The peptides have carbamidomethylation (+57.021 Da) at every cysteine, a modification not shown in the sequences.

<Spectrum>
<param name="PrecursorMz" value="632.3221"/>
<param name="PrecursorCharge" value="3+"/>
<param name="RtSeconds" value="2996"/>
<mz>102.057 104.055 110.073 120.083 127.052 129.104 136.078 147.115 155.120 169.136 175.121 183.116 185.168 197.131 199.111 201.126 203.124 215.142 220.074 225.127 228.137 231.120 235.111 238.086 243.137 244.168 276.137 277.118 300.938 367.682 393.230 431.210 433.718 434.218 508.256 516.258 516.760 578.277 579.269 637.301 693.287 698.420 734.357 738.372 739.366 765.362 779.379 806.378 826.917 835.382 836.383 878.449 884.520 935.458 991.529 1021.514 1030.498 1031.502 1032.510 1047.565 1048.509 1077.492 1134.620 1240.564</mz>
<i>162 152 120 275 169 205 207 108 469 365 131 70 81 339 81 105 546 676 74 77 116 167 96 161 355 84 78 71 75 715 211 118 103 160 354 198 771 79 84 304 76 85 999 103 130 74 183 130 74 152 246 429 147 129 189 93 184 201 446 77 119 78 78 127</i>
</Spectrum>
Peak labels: 175.12 y1 +R, 393.23 y3 +AF, 508.26 y4 +D, 637.30 y5 +E, 734.36 y6 +P, 367.68 y6^2, 1077.49 y9 +DDL, 1240.56 y10 +Y, 826.92 y14^2, 243.14 b2 +EI, 1048.51 b9, 225.13 b2-18, 1030.50 b9-18, 102.06 a1, 215.14 a2, 120.08 imm. F, 136.08 imm. Y, 1031.50 b9-18 isotope
Top hit: EILNGKYDDLPEDAFR, confident, 99%
Modified residues: none | Source protein: ATP synthase subunit beta (atpD, A0AAW8R8P2) | Location: 443-458 | Protein's organism: Carnobacterium divergens | Measured neutral mass: 1893.944 Da

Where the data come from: The sample: material: bacterial cells; medium: meat simulation medium; time: exponential growth phase. Digestion enzyme: trypsin. Instrument: Q Exactive HF-X, HCD.